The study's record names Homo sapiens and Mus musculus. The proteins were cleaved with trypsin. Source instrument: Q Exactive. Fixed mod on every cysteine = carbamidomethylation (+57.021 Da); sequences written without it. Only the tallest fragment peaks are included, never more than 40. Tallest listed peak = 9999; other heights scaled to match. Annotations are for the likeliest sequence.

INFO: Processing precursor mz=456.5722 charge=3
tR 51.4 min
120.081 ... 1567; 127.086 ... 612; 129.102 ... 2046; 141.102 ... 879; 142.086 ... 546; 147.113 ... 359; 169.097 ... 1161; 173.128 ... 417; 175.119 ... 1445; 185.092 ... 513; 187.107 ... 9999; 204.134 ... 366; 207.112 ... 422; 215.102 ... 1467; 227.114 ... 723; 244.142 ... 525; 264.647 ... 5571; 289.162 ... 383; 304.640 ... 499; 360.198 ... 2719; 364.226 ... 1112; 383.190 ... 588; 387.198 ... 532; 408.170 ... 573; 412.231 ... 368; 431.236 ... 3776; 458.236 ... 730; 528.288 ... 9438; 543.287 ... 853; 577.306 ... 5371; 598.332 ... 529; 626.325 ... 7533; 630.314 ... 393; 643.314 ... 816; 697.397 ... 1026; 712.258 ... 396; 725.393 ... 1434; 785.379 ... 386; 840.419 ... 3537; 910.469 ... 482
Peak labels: internal-PA-28 = 141.10 | internal-PA = 169.10 | y1 = 175.12 | a2 = 187.11 | b2 = 215.10 | internal-SR = 244.14 | y5^2+ = 264.65 | y2 = 289.16 | y3 = 360.20 | internal-PAVD = 383.19 | internal-SRPA = 412.23 | y4 = 431.24 | b4 = 458.24 | y5 = 528.29 | y11^2+ = 577.31 | a6 = 598.33 | b6 = 626.33 | y6 = 643.31 | a7 = 697.40 | b7 = 725.39 | b8 = 840.42 | y9 = 910.47
Likeliest peptide: DVSRPAVDPAANR
Probability: 99%
Chemical formula: C56H94N20O20
Precursor error: -0.4 ppm
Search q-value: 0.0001
Taxon: Homo sapiens
Neutral mass: 1366.695 Da
Order taken from the database: D1-V2, S3-R4, P5-A6